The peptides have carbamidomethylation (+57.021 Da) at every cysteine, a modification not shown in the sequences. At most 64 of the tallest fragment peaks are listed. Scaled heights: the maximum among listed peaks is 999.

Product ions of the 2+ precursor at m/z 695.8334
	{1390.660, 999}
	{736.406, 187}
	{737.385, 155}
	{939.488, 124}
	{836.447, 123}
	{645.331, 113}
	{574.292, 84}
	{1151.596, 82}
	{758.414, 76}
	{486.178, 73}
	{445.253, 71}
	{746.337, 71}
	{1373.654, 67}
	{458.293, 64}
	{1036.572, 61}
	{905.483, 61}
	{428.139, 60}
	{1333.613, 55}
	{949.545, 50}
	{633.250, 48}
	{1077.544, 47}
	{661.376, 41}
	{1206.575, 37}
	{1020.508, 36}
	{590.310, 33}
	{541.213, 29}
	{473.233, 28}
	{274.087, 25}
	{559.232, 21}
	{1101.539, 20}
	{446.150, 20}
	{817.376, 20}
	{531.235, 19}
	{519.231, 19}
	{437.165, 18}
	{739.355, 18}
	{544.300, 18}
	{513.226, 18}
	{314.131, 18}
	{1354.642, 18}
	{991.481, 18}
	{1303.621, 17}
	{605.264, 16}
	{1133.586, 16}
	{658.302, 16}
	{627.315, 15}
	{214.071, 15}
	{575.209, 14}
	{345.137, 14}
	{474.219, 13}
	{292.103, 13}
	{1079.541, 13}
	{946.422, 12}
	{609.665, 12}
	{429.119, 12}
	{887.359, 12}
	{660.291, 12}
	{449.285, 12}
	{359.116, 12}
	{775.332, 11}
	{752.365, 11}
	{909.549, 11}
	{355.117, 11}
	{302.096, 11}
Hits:
- SATQVSAIHM[Oxidation]DSK - 0.90
Modified residues: oxidation on M10
Chemical formula: C56H95N17O22S
Precursor error: -2.6 ppm
Explained intensity: 44%
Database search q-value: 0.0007
Measured neutral mass: 1389.652 Da
Residues the ladder does not order: A2-S6, H9-K13
Fragment assignments: {"b6": 574.292, "b7-H2O": 627.315, "b7": 645.331, "y6": 746.337, "b8": 758.414, "y7": 817.376, "y9-CH4SO": 939.488, "y12": 1303.621, "p": 1390.660}

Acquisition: Sampled organism(s): Homo sapiens. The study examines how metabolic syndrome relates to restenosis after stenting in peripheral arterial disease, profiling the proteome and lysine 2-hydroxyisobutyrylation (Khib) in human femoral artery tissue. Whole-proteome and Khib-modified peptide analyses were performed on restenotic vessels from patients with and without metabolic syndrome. Proteolysis: trypsin. Acquisition was done on timsTOF Pro. Where isotope peaks gave a fragment's charge, it was converted to its singly charged m/z.